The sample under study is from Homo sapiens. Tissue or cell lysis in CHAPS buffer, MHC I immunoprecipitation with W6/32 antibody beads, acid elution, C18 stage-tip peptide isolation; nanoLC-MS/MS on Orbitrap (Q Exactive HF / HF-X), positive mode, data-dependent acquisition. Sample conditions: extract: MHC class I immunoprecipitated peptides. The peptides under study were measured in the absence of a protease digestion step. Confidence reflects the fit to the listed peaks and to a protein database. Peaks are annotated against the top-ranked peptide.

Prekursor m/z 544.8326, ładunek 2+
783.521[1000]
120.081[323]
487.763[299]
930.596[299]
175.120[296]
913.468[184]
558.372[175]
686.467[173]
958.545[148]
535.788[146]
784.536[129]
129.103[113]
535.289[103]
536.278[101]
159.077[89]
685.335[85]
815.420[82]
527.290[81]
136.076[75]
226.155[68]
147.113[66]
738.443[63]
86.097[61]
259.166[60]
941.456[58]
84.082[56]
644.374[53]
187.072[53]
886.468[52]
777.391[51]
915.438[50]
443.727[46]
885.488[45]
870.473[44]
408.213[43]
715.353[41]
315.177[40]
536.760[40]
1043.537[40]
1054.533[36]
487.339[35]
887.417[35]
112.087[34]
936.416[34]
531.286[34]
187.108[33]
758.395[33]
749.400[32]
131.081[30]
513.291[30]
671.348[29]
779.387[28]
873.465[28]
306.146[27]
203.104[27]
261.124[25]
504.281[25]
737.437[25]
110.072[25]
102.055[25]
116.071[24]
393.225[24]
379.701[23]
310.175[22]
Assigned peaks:
m/z 84.08: imm K-17
m/z 86.10: imm L/I
m/z 112.09: imm R-17
m/z 120.08: imm F
m/z 131.08: a2
m/z 159.08: b2
m/z 175.12: y1
m/z 226.16: internal-PK
m/z 306.15: b3
m/z 487.34: y4
m/z 513.29: b5-18
m/z 531.29: b5
m/z 558.37: y5
m/z 686.47: y6
m/z 783.52: y7
m/z 930.60: y8
Proposed peptide: SAFPKAAIKR [near certain]
Modified residues: none
Formula: C50H85N15O12
Theoretical neutral mass: 1087.6502 Da
Share of listed intensity explained: 48%
Bond coverage: 6 of 9
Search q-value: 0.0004
From protein: Transcription initiation factor TFIID subunit 11 (TAF11, Q15544)
Position in protein: 127-136
Organism: Homo sapiens
Order not shown by the fragments: S1-A2, A7-K9